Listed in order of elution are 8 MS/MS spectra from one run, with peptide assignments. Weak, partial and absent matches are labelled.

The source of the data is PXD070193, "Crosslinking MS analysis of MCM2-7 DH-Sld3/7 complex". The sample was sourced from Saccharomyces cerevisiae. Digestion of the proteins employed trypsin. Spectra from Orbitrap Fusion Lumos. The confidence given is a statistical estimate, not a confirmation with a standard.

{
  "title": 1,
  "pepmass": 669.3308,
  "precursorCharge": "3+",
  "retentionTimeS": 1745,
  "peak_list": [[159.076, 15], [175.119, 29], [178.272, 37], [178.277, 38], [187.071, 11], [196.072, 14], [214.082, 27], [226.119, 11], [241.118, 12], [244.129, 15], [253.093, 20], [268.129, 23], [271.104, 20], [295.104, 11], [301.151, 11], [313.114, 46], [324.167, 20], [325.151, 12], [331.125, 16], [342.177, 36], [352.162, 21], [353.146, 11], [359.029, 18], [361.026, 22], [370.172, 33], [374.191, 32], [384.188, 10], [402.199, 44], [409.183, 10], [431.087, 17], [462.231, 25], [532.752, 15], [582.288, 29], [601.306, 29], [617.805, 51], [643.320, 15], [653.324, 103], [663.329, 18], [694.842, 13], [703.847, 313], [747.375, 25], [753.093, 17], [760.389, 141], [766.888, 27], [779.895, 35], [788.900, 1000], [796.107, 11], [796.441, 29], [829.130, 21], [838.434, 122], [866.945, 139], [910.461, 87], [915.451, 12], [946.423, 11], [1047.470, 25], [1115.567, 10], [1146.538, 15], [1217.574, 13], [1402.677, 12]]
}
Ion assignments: y(1) +R = 175.119, y(4) +TGE = 462.231, y(6) +RE = 747.375, y(6)^2 = 374.191, y(9)^2 +TTD = 532.752, y(10)^2 +V = 582.288, y(11)^2 +A = 617.805, y(12)^2 +A = 653.324, y(13)^2 +T = 703.847, y(14)^2 +L = 760.389, y(15)^2 +G = 788.900, y(16)^2 +V = 838.434, y(17)^2 +G = 866.945, y(18)^2 +S = 910.461, b(2) +(ac)-GS = 187.071, b(4) +SG = 331.125, y(8)-NH3 = 946.423, y(9)-NH3 = 1047.470, y(10)-NH3 = 1146.538, y(11)-NH3 = 1217.574, y(13)-H2O^2 = 694.842, y(15)-H2O^2 = 779.895, b(4)-H2O = 313.114, a(2) = 159.076, precursor-H2O^3 = 663.329, int SGV-H2O = 226.119, int SGV = 244.129, int SGVG = 301.151
Candidates:
1) (ac)-GSSGVGLTAAVTTDRETGER	85%
2) anything else	15%
Chemical formula: C80H136N26O34

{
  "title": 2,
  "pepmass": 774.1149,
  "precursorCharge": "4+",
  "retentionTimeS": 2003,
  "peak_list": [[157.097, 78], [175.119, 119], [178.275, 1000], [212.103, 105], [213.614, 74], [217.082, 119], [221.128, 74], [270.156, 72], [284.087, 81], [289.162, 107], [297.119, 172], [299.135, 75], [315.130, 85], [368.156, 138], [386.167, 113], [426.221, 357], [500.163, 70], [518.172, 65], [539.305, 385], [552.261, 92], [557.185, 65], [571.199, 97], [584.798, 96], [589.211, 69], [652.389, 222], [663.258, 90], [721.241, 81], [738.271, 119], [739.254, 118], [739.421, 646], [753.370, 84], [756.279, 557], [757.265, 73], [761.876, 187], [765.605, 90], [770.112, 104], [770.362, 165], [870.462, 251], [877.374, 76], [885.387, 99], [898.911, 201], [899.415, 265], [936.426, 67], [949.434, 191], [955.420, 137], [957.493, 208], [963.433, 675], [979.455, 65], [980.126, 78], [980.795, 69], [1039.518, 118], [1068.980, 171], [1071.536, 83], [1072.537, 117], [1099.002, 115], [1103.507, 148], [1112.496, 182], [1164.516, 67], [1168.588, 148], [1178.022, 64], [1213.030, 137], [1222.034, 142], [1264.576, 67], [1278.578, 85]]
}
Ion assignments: y(1) +R = 175.119, y(2) +N = 289.162, y(3) +H = 426.221, y(3)^2 = 213.614, y(4) +I = 539.305, y(4)^2 = 270.156, y(5) +L = 652.389, y(6) +S = 739.421, y(7) +M = 870.462, y(8) +S = 957.493, y(9) +N = 1071.536, y(10) +P = 1168.588, y(10)^2 = 584.798, y(22)^3 = 899.415, b(2) +GV = 157.097, b(13)^2 = 761.876, b(15)^2 +C(cam)N = 898.911, b(16)^2 +E = 963.433, b(18)^2 +PN = 1068.980, b(19)^2 +S = 1112.496, b(20)^2 +M = 1178.022, b(21)-NH3^2 = 1213.030, int PN = 212.103, int PNS = 299.135
Candidates:
1) GVIQEP(ox)ARC(cam)ERID(-h2o)C(cam)NEPNSMSLIHNR	40%
2) anything else	60%

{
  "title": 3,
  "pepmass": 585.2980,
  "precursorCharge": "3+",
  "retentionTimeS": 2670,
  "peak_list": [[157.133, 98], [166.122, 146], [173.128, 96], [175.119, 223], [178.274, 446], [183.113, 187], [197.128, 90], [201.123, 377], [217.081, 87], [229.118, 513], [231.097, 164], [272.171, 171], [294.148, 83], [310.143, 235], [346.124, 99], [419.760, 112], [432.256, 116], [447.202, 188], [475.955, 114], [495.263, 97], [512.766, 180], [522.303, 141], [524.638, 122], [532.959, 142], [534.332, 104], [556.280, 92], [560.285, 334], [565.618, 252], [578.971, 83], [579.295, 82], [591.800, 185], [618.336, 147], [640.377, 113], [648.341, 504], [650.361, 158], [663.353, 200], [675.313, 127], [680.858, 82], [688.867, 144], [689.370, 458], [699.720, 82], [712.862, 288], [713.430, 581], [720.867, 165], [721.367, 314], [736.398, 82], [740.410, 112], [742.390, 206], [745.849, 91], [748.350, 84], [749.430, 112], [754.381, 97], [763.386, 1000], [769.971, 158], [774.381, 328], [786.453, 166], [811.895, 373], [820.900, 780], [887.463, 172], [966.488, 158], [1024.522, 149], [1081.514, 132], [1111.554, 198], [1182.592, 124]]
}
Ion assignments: y(2) +M(diox)K = 310.143, y(3) +H = 447.202, y(4) +L = 560.285, y(5) +D = 675.313, y(6) +V = 774.381, y(7) +I = 887.463, y(8) +H = 1024.522, y(8)^2 = 512.766, y(9) +S = 1111.554, y(9)^2 = 556.280, y(10) +A = 1182.592, y(10)^2 = 591.800, y(11)^2 +L = 648.341, y(12)^2 +E = 712.862, y(13)^2 +T = 763.386, y(14)^2 +D = 820.900, b(2) +ID = 229.118, y(13)-H2O^2 = 754.381, y(14)-H2O^2 = 811.895, a(2) = 201.123, precursor-H2O^3 = 579.295, int DT = 217.081, int TE = 231.097, int DTE = 346.124
Candidates:
1) IDTELASHIVDLHM(diox)K	70%
2) anything else	30%

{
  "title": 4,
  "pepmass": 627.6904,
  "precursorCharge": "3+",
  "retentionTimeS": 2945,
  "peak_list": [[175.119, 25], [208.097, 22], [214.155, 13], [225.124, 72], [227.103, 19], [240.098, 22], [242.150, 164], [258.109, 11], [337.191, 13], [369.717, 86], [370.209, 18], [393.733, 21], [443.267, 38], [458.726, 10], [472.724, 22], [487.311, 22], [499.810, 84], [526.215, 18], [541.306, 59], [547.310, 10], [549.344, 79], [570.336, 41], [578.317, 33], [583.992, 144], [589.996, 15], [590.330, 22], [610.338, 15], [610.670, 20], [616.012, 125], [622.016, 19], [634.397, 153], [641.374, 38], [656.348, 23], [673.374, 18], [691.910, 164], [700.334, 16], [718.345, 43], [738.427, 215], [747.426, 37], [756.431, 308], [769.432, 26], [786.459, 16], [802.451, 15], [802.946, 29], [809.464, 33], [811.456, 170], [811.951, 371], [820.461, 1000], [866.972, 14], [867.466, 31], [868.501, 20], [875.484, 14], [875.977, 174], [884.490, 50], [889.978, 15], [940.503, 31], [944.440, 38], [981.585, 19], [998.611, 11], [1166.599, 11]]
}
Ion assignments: y(1) +R = 175.119, y(4) +GVR = 487.311, y(6) +GE = 673.374, y(6)^2 = 337.191, y(7) +L = 786.459, y(7)^2 = 393.733, y(8)^2 +V = 443.267, y(9) +I = 998.611, y(9)^2 = 499.810, y(10)^2 +V = 549.344, y(11)^2 +K(ac) = 634.397, y(12)^2 +D = 691.910, y(13)^2 +E = 756.431, y(14)^2 +Q = 820.461, y(14)^3 = 547.310, y(15)^2 +Q = 884.490, y(15)^3 = 589.996, b(2) +LQ = 242.150, b(3) +Q = 370.209, y(6)-NH3 = 656.348, y(7)-NH3 = 769.432, y(8)-NH3 = 868.501, y(9)-NH3 = 981.585, y(13)-H2O^2 = 747.426, y(14)-H2O^2 = 811.456, y(14)-NH3^2 = 811.951, y(15)-H2O^2 = 875.484, y(15)-NH3^2 = 875.977, b(2)-NH3 = 225.124, a(2) = 214.155, precursor-NH3^3 = 622.016, int QE-H2O = 240.098, int QE = 258.109, y(15)^3 iso1 = 590.330
Candidates:
1) LQQEDK(ac)VIVLGEGVRR	90%
Chemical formula: C81H141N25O26

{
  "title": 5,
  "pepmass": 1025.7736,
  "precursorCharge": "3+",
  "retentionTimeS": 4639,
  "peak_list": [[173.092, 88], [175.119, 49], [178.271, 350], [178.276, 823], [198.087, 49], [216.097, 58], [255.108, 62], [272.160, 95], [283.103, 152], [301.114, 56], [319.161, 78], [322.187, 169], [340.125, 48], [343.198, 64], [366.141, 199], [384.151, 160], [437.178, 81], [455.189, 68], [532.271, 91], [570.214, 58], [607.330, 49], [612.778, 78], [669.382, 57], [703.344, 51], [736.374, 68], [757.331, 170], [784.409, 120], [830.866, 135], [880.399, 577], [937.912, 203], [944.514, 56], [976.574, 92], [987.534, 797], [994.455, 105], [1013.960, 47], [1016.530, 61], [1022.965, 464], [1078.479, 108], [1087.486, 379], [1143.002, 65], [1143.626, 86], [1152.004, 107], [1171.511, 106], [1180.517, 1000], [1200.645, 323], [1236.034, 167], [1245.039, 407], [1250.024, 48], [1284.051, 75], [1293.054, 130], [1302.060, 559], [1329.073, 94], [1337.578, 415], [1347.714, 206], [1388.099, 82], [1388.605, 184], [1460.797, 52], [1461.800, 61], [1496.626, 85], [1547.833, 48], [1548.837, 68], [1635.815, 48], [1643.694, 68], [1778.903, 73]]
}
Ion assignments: y(1) +R = 175.119, y(2) +F = 322.187, y(4) +RE = 607.330, y(5) +E = 736.374, y(7) +EE = 994.455, y(9)^2 +TE = 612.778, y(11)^2 +SW(ox) = 757.331, y(12)^2 +F = 830.866, y(13)^2 +V = 880.399, y(14)^2 +D = 937.912, y(16)^2 +GL = 1022.965, y(17)^2 +E = 1087.486, y(18)^2 +E = 1152.004, y(19)^2 +G = 1180.517, y(20)^2 +E = 1245.039, y(21)^2 +N = 1302.060, y(22)^2 +A = 1337.578, y(23)^2 +T = 1388.099, b(3) +EGN = 301.114, y(11)-NH3 = 1496.626, y(12)-NH3 = 1643.694, y(16)-H2O^2 = 1013.960, y(17)-H2O^2 = 1078.479, y(18)-H2O^2 = 1143.002, y(19)-H2O^2 = 1171.511, y(20)-H2O^2 = 1236.034, y(21)-H2O^2 = 1293.054, y(22)-NH3^2 = 1329.073, b(3)-H2O = 283.103, b(4)-H2O = 384.151, b(5)-H2O = 455.189, b(6)-NH3 = 570.214, int TA = 173.092, int NT-H2O = 198.087, int NT = 216.097, y(23)^2 iso1 = 1388.605
Candidates:
1) EGNTANEGEEGLDVFSW(ox)TEEEEREFR	70%
2) anything else	30%

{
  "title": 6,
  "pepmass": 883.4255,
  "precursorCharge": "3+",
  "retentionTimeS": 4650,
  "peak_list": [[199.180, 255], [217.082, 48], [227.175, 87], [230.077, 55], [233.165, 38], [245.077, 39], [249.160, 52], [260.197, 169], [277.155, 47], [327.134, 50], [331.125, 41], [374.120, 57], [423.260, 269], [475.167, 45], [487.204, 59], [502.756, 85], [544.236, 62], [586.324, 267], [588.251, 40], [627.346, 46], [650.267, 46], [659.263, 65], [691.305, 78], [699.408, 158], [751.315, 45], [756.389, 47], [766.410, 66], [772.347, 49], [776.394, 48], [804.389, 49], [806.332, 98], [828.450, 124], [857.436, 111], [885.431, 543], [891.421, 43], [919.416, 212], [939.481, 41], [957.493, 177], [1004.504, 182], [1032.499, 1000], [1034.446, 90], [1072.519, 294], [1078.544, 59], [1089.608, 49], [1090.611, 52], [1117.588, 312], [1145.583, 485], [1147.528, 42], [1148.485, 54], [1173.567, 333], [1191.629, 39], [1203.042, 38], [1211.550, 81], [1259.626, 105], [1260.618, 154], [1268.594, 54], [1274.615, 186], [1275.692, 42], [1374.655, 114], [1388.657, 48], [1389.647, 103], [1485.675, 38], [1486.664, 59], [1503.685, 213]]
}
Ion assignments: y(2) +IK = 260.197, y(3) +Y = 423.260, y(4) +Y = 586.324, y(5) +L = 699.408, y(6) +E = 828.450, y(7) +E = 957.493, y(8) +D = 1072.519, y(9) +T = 1173.567, y(10) +T = 1274.615, y(11) +N(deam) = 1389.647, y(12) +N = 1503.685, y(19)^2 = 1211.550, b(2) +IL = 227.175, b(5) +DER = 627.346, b(6) +E = 756.389, b(7) +E = 885.431, b(8) +F = 1032.499, b(9) +I = 1145.583, b(10) +N = 1259.626, b(11) +N(deam) = 1374.655, y(7)-H2O = 939.481, y(12)-H2O = 1485.675, y(12)-NH3 = 1486.664, y(19)-NH3^2 = 1203.042, a(2) = 199.180, a(7) = 857.436, a(8) = 1004.504, a(9) = 1117.588, int N(deam)T = 217.082, int NN(deam) = 230.077, int DE = 245.077, int LY-CO = 249.160, int LY = 277.155, int YY = 327.134, int NN(deam)T = 331.125, int DEE = 374.120, int TDEE = 475.167, int DEEL = 487.204, int EREE = 544.236
Candidates:
1) ILDEREEFINN(deam)TTDEELYYIK	70%
2) ILDEREEFIN(deam)NTTDEELYYIK	25%

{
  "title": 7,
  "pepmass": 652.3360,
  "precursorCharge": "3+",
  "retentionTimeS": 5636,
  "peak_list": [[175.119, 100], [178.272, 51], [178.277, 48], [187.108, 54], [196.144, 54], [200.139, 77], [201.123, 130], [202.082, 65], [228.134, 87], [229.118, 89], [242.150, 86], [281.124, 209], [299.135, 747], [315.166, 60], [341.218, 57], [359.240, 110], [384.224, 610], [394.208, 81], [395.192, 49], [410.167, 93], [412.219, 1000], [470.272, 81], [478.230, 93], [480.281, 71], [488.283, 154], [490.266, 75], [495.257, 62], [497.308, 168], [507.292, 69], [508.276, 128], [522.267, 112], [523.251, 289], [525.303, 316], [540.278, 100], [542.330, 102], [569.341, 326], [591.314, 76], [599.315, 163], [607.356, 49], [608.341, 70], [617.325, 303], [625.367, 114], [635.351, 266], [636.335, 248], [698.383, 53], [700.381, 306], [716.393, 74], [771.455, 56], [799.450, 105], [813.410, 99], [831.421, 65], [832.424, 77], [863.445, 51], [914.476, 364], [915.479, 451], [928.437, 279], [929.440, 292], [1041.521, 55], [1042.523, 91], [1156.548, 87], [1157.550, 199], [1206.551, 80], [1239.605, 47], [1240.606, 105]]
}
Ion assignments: no assignments
Candidates: no confident match

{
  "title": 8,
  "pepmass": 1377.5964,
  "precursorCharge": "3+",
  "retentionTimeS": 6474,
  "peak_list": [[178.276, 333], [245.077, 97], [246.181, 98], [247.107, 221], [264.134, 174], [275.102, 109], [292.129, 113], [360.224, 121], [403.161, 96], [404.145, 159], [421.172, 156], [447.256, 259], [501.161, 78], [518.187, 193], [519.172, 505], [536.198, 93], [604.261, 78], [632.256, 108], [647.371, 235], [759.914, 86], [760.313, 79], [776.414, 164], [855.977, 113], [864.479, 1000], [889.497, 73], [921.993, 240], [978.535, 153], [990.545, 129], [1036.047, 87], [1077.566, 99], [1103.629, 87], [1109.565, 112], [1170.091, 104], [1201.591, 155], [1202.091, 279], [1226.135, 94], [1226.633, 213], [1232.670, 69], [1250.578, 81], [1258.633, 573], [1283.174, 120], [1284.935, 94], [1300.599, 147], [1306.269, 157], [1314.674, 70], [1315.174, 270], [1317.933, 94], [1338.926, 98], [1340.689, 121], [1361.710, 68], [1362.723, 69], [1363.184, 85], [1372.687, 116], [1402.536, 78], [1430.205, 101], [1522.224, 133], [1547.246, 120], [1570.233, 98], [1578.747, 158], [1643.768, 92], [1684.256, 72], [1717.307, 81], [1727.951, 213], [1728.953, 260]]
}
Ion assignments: y(2) +VK = 246.181, y(3) +N = 360.224, y(4) +S = 447.256, y(6) +SL = 647.371, y(7) +E = 776.414, y(8) +L = 889.497, y(9) +T = 990.545, y(10) +L = 1103.629, y(11) +E = 1232.670, y(12) +E = 1361.710, y(15) +PLR = 1727.951, y(15)^2 = 864.479, y(16)^2 +D = 921.993, y(17)^2 +I = 978.535, y(18)^2 +D = 1036.047, y(19)^2 +M(ox) = 1109.565, y(21)^2 +S(ph)D = 1250.578, b(2) +QY = 292.129, b(3) +E = 421.172, b(4) +D = 536.198, y(19)-CH4SO^2 = 1077.566, y(21)-H3PO4^2 = 1201.591, y(23)-H3PO4^2 = 1314.674, b(2)-NH3 = 275.102, b(3)-H2O = 403.161, b(3)-NH3 = 404.145, b(4)-H2O = 518.187, b(4)-NH3 = 519.172, b(5)-NH3 = 632.256, b(6)-H2O = 760.313, a(2) = 264.134, int ED = 245.077, y(21)-H3PO4^2 iso1 = 1202.091, y(23)-H3PO4^2 iso1 = 1315.174, y(12) iso1 = 1362.723, y(15) iso1 = 1728.953
Candidates:
1) QYEDLENS(ph)DDDLLS(ph)DM(ox)DIDPLREELTLESLSNVK isolated at M+1	98%
Chemical formula: C166H267N41O75P2S